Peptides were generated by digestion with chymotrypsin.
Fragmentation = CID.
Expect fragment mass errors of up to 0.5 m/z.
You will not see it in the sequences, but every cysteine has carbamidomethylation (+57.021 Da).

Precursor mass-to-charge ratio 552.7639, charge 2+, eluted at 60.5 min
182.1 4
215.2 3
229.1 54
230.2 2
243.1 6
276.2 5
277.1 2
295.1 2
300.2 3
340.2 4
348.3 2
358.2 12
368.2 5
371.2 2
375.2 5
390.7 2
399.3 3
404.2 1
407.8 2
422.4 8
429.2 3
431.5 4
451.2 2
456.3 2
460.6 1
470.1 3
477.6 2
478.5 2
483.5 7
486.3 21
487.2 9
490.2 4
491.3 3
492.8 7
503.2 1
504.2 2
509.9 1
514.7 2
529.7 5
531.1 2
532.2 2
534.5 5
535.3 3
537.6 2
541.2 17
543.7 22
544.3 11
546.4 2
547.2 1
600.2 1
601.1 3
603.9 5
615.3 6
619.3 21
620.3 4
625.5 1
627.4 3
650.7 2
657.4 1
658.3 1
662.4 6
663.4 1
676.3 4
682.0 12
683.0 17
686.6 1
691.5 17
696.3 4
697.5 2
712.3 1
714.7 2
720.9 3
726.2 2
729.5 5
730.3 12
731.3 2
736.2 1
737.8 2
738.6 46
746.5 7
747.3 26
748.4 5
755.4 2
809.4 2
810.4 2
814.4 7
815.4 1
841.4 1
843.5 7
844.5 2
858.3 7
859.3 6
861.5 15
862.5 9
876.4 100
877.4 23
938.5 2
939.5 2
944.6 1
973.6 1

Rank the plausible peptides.
VFQDEGAEPL [99%]

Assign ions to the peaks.
229.1 is y2 | 340.2 is y3-H2O | 358.2 is y3 or b3-NH3 | 375.2 is b3 | 429.2 is y4 | 486.3 is y5 | 487.2 is y5 13C | 490.2 is b4 | 543.7 is precursor-H2O^2 | 615.3 is y6 | 619.3 is b5 | 620.3 is b5 13C | 676.3 is b6 | 730.3 is y7 | 731.3 is y7 13C | 747.3 is b7 | 748.4 is b7 13C | 876.4 is b8 | 877.4 is b8 13C

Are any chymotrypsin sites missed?
After F2; 1 in total.

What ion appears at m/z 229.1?
That peak, m/z 229.1, is y2: the last 2 residues (PL), charge 1+.